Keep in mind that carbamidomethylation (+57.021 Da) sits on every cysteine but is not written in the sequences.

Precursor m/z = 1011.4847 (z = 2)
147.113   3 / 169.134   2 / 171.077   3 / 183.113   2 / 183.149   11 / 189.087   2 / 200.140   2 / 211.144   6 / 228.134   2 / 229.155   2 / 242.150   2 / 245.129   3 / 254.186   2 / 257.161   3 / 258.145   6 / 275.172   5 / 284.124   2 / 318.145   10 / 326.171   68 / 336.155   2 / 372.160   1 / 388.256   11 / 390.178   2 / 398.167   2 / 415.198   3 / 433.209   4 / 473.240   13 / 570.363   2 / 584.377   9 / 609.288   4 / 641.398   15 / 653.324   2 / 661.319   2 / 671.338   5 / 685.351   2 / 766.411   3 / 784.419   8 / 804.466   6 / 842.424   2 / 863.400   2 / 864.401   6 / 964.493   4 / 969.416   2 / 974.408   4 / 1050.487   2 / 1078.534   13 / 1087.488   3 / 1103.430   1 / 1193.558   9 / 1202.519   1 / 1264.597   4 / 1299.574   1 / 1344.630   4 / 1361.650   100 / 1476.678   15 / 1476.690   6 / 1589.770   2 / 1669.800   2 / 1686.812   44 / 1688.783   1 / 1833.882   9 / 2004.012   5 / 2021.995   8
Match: STFPLDPADNCYGPVLQK
Match probability: 0.99
Monoisotopic mass: 2020.9564 Da
Mass error: -0.8 ppm
Matched intensity: 84%
Bond coverage: 15 of 17
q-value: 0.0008
From protein: VWFA domain-containing protein (NEMVEDRAFT_v1g242423, A7S2L7)
Protein positions: 139-156
Specificity: one end was not made by the enzyme
Assignments:
mz,ion
1361.650,y12
326.171,internal PLD
1686.812,y15
641.398,y6
1476.678,y13
473.240,internal FPLD
1078.534,y9
388.256,y3
183.149,internal PL-CO
318.145,b3-H2O
1833.882,y16
1193.558,y10
584.377,y5
211.144,internal PL
258.145,y2-NH3
804.466,y7
275.172,y2
609.288,internal PLDPAD
1264.597,y11
964.493,y8
1344.630,y12-NH3
433.209,b4
257.161,y2-H2O
147.113,y1
415.198,b4-H2O
245.129,internal FP
171.077,b2-H2O
1589.770,y14
284.124,internal DPA
661.319,b6
242.150,internal LQ
189.087,b2
1669.800,y15-NH3
336.155,b3
398.167,internal PADN

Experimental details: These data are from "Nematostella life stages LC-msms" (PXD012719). This one is from Nematostella vectensis. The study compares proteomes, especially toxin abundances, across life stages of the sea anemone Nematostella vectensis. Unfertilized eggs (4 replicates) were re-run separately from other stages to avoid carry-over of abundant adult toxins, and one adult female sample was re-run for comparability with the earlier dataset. Protease: trypsin. Spectrometer: Q Exactive. Peaks come from MaxQuant's processed lists, in which most multiply charged fragments are given as 1+.